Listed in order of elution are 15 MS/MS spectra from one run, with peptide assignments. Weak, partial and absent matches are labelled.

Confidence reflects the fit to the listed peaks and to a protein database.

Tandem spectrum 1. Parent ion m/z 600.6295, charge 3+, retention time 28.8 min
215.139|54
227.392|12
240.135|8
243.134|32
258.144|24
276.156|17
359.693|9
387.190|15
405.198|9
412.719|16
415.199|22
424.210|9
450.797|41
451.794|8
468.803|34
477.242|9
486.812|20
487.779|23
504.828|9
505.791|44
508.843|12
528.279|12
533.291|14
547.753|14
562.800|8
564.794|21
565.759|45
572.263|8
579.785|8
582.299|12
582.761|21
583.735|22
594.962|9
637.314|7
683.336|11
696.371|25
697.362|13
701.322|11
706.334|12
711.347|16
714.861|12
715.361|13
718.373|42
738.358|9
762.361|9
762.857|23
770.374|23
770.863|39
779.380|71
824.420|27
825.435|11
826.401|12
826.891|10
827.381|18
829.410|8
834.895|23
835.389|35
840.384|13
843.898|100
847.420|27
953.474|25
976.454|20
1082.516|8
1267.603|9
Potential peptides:
* LEERPAQEEGQKEEK (confidence 99%)
Intensity explained: 62%; Bonds covered: 12 of 14
Peak assignments:
- a(2), 215.139
- b(2), 243.134
- y(2)-H2O, 258.144
- y(2), 276.156
- y(6)^2, 359.693
- y(3)-H2O, 387.190
- y(3), 405.198
- b(7)^2, 412.719
- y(7)-H2O^2, 415.199
- y(7)^2, 424.210
- b(8)^2, 477.242
- b(4), 528.279
- y(4), 533.291
- precursor-NH3^3, 594.962
- b(6), 696.371
- y(12)-NH3^2, 706.334
- y(12)^2, 714.861
- y(12)^2 isotope, 715.361
- y(6), 718.373
- b(13)^2, 762.857
- y(13)-H2O^2, 770.374
- y(13)-NH3^2, 770.863
- y(13)^2, 779.380
- b(7), 824.420
- b(14)^2, 827.381
- y(7)-H2O, 829.410
- y(14)-H2O^2, 834.895
- y(14)-NH3^2, 835.389
- y(14)^2, 843.898
- y(7), 847.420
- b(8), 953.474
- y(8), 976.454
- b(9), 1082.516
- b(11), 1267.603

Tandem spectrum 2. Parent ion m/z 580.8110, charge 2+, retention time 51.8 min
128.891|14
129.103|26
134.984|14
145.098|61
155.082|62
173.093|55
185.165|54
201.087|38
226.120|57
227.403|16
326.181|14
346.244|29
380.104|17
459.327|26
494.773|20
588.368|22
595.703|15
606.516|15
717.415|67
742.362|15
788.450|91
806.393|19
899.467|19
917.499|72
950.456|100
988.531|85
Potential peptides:
* ATAEAEEIKAK (confidence 99%)
Intensity explained: 71%; Bonds covered: 7 of 10
Peak assignments:
- y(1)-H2O, 129.103
- a(2), 145.098
- b(2)-H2O, 155.082
- b(2), 173.093
- internal AE, 201.087
- b(3)-H2O, 226.120
- y(3), 346.244
- y(4), 459.327
- y(9)^2, 494.773
- y(5), 588.368
- y(6), 717.415
- y(7), 788.450
- y(8)-H2O, 899.467
- y(8), 917.499
- y(9), 988.531

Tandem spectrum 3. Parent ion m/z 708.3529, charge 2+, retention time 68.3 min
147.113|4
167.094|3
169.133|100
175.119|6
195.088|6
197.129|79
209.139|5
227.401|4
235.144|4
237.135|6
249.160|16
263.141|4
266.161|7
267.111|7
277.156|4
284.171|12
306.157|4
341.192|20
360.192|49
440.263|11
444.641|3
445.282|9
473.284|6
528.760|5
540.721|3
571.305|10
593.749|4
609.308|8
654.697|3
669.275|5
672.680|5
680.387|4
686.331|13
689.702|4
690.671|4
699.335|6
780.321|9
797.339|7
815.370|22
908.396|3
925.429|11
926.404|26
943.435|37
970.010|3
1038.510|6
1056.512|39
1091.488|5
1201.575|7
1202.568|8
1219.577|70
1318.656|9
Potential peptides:
* PVYIQEDMVGHK (confidence 99%)
Intensity explained: 82%; Bonds covered: 11 of 11
Peak assignments:
- y(1), 147.113
- internal GH-CO, 167.094
- a(2), 169.133
- internal GH, 195.088
- b(2), 197.129
- internal VY-CO, 235.144
- internal YI-CO, 249.160
- internal VY, 263.141
- y(2)-H2O, 266.161
- internal YI, 277.156
- y(2), 284.171
- y(3), 341.192
- b(3), 360.192
- y(4), 440.263
- y(9)^2, 528.760
- y(5), 571.305
- y(6), 686.331
- y(7), 815.370
- y(8)-H2O, 925.429
- y(8)-NH3, 926.404
- y(8), 943.435
- y(9)-H2O, 1038.510
- y(9), 1056.512
- y(10)-H2O, 1201.575
- y(10)-NH3, 1202.568
- y(10), 1219.577
- y(11), 1318.656

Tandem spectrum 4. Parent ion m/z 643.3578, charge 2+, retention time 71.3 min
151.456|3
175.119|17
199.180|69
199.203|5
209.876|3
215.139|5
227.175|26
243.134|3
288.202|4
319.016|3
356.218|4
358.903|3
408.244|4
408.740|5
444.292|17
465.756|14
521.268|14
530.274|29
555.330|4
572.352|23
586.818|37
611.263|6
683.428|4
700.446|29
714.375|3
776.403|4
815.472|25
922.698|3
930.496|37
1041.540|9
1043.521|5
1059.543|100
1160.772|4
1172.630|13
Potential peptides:
* IIEDDKQGVIR (confidence 99%)
Intensity explained: 92%; Bonds covered: 9 of 10
Peak assignments:
- y(1), 175.119
- a(2), 199.180
- internal IE-CO, 215.139
- b(2), 227.175
- internal IE, 243.134
- y(2), 288.202
- b(3), 356.218
- y(7)^2, 408.244
- y(4), 444.292
- y(8)^2, 465.756
- y(9)-H2O^2, 521.268
- y(9)^2, 530.274
- y(5)-NH3, 555.330
- y(5), 572.352
- y(10)^2, 586.818
- y(6)-NH3, 683.428
- y(6), 700.446
- b(6), 714.375
- y(7), 815.472
- y(8), 930.496
- y(9)-H2O, 1041.540
- y(9), 1059.543
- y(10), 1172.630

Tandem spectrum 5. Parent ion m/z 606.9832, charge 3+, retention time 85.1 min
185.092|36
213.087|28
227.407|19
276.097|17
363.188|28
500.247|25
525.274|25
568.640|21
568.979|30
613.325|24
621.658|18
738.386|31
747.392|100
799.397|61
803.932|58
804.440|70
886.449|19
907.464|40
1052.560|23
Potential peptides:
* DPLGRPVDGLGEIHTDK (confidence 90%)
Intensity explained: 82%; Bonds covered: 8 of 16
Peak assignments:
- a(2), 185.092
- b(2), 213.087
- y(3), 363.188
- y(4), 500.247
- y(16)^3, 568.640
- y(16)^3 isotope, 568.979
- y(5), 613.325
- y(14)-H2O^2, 738.386
- y(14)^2, 747.392
- y(7), 799.397
- y(15)^2, 803.932
- y(15)^2 isotope, 804.440
- b(9), 907.464

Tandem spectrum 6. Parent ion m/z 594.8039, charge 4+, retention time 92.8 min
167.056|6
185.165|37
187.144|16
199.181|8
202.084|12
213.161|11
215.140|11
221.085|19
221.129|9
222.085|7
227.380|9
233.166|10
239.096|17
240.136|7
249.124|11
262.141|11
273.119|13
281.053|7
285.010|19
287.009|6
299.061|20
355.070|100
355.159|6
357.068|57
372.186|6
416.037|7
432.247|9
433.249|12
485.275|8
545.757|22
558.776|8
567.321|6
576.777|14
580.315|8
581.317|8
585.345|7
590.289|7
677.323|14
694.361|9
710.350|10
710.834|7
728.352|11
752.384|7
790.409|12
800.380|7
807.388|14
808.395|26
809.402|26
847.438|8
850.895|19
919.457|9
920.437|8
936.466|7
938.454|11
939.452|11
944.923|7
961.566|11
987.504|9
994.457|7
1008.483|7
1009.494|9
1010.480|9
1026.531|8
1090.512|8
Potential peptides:
* AGINTVHDLTEKSEAEMM[+15.9949]KVR picked at isotope +1 (confidence 15%)
* AGINTVHDLTEKSEAEM[+15.9949]MKVR picked at isotope +1 (confidence 10%)
Peak assignments, taking the likeliest candidate:
- precursor-NH3^4, 590.289
- y(11)^2, 677.323
- b(8), 808.395
- y(6), 809.402
- y(8), 1009.494
- y(17)^2, 1010.480

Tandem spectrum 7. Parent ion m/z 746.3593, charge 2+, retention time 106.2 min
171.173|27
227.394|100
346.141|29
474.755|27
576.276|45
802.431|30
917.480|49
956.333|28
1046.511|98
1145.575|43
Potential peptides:
* VDMVEDLIQEGSR picked at isotope +1 (confidence 90%)
Intensity explained: 62%; Bonds covered: 5 of 12
Peak assignments:
- b(3), 346.141
- y(5), 576.276
- y(7), 802.431
- y(8), 917.480
- y(9), 1046.511
- y(10), 1145.575

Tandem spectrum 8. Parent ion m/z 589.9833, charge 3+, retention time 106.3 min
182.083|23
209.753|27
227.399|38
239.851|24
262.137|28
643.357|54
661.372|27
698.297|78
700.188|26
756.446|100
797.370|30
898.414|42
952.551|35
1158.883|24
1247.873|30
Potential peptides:
* FRPELLITVGYTDDK picked at isotope +1 (confidence 90%)
Intensity explained: 63%; Bonds covered: 6 of 14
Peak assignments:
- y(2), 262.137
- b(5), 643.357
- y(6), 698.297
- b(6), 756.446
- y(7), 797.370
- y(8), 898.414
- b(8)-H2O, 952.551

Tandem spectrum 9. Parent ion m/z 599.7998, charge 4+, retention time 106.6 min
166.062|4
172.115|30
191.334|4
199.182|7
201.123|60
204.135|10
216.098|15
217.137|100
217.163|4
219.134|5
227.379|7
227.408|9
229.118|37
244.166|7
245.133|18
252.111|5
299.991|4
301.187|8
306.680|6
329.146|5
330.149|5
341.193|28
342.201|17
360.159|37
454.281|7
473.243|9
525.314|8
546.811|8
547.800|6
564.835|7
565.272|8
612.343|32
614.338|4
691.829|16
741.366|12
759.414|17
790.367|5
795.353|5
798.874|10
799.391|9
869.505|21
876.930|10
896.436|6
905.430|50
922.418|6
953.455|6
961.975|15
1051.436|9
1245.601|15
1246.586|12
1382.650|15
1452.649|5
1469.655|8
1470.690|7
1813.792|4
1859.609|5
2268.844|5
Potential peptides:
* MIDLLGGVDVHNDQEFSALHGK picked at isotope +1 (confidence 50%)
* MIDLLGGVDVHNDQEFSAIHGK picked at isotope +1 (confidence 50%)
Peak assignments, taking the likeliest candidate:
- internal ID-CO, 201.123
- y(2), 204.135
- a(2), 217.137
- internal ID, 229.118
- b(2), 245.133
- internal HN, 252.111
- y(6)^2, 306.680
- internal GGVD, 329.146
- y(3), 341.193
- internal IDL, 342.201
- b(3), 360.159
- y(4), 454.281
- b(4), 473.243
- y(5), 525.314
- y(6), 612.343
- y(12)^2, 691.829
- y(13)^2, 741.366
- y(7), 759.414
- y(14)-NH3^2, 790.367
- y(14)^2, 798.874
- y(16)^2, 876.930
- y(17)-H2O^2, 896.436
- y(17)^2, 905.430
- y(18)-NH3^2, 953.455
- y(18)^2, 961.975
- y(11), 1245.601
- y(12), 1382.650

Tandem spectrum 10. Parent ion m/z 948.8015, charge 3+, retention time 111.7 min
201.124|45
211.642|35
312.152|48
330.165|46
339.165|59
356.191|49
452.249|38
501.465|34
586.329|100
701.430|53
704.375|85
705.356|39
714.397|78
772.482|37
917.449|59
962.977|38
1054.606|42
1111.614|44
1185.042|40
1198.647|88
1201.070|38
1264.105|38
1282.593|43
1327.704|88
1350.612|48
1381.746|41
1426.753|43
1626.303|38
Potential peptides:
* ITDIGEEDGQQYLAM[+15.9949]EYVAGLDLKR picked at isotope +1 (confidence 60%)
Peak assignments:
- b(3)-H2O, 312.152
- b(3), 330.165
- y(6), 701.430
- y(7), 772.482
- y(21)^2, 1201.070

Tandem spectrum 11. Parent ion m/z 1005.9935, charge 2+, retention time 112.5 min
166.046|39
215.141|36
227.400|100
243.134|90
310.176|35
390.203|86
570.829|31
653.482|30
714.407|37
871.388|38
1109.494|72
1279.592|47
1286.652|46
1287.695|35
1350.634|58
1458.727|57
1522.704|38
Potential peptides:
* LEFVTAAGITHGM[+15.9949]DELYK (confidence 90%)
Intensity explained: 59%; Bonds covered: 7 of 17
Peak assignments:
- a(2), 215.141
- b(2), 243.134
- y(2), 310.176
- b(3), 390.203
- y(7), 871.388
- y(9), 1109.494
- y(11), 1279.592
- y(12), 1350.634
- y(14)-CH4SO, 1458.727

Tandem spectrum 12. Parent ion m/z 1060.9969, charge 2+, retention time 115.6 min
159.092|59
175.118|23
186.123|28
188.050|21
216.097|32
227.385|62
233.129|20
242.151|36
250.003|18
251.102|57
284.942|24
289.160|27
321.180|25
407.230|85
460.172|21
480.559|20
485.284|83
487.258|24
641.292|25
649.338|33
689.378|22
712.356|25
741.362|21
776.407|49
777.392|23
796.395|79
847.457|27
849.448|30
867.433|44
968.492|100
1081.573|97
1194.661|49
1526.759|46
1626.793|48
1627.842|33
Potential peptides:
* DYSQTSDEILTAFNQPYK picked at isotope +1 (confidence 90%)
Intensity explained: 44%; Bonds covered: 8 of 17
Peak assignments:
- internal SQ, 216.097
- a(2), 251.102
- y(3), 407.230
- y(5), 649.338
- y(6), 796.395
- y(7), 867.433
- y(8), 968.492
- y(9), 1081.573
- y(10), 1194.661
- y(14), 1626.793

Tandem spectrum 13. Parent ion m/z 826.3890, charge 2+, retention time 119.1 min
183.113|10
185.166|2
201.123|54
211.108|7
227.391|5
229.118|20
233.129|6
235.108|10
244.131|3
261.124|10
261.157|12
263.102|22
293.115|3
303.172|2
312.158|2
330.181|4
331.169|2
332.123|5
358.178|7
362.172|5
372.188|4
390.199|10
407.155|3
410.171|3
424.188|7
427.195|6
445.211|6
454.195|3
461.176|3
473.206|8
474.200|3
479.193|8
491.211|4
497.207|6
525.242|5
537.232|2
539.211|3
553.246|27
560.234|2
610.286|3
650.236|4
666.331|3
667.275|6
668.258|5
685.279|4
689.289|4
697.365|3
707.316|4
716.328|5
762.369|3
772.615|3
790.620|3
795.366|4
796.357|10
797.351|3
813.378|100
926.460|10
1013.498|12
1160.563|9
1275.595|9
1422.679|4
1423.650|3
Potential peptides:
* EVFDFSIPYYENK picked at isotope +1 (confidence 99%)
Intensity explained: 73%; Bonds covered: 9 of 12
Peak assignments:
- a(2), 201.123
- b(2)-H2O, 211.108
- b(2), 229.118
- internal PY-CO, 233.129
- internal FS, 235.108
- y(2)-NH3, 244.131
- internal PY, 261.124
- y(2), 261.157
- internal FD, 263.102
- internal YE, 293.115
- b(3)-H2O, 358.178
- internal VFD, 362.172
- y(3)-H2O, 372.188
- y(3), 390.199
- internal YEN, 407.155
- internal FDF, 410.171
- internal PYY, 424.188
- b(4)-H2O, 473.206
- b(4), 491.211
- internal FDFS, 497.207
- internal PYYEN, 667.275
- b(6)-H2O, 707.316
- y(5), 716.328
- y(6)-H2O, 795.366
- y(6)-NH3, 796.357
- y(6), 813.378
- y(7), 926.460
- y(8), 1013.498
- y(9), 1160.563
- y(10), 1275.595
- y(11), 1422.679

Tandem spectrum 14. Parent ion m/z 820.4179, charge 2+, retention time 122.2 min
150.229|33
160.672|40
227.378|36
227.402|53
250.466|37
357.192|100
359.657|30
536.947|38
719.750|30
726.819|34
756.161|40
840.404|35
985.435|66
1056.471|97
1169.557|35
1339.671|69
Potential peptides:
* IWGLLAYQEDFQR picked at isotope +1 (confidence 90%)
Intensity explained: 47%; Bonds covered: 5 of 12
Peak assignments:
- b(3), 357.192
- y(7), 985.435
- y(8), 1056.471
- y(9), 1169.557
- y(11), 1339.671

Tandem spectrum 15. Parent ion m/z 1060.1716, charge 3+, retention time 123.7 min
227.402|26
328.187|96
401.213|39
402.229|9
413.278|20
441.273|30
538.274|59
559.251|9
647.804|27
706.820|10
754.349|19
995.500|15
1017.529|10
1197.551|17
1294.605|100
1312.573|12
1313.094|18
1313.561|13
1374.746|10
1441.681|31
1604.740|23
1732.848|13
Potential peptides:
* LVDILSENLDEGFQYFPSDQITDHPER picked at isotope +1 (confidence 90%)
Intensity explained: 81%; Bonds covered: 11 of 26
Peak assignments:
- b(3), 328.187
- y(3), 401.213
- a(4), 413.278
- b(4), 441.273
- y(4), 538.274
- y(11)^2, 647.804
- y(6), 754.349
- y(8), 995.500
- y(10), 1197.551
- y(11), 1294.605
- y(22)^2, 1312.573
- y(12), 1441.681
- y(13), 1604.740

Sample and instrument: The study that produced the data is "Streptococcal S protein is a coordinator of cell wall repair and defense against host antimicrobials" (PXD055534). Species sampled: Streptococcus pneumoniae D39. Experimental condition: strain: D39; material: cell lysate; medium: C+Y medium; time: exponential phase (OD600 0.2); extract: GFP-Trap pull-down. Digestion: trypsin. MS/MS acquired on Orbitrap Exploris 480.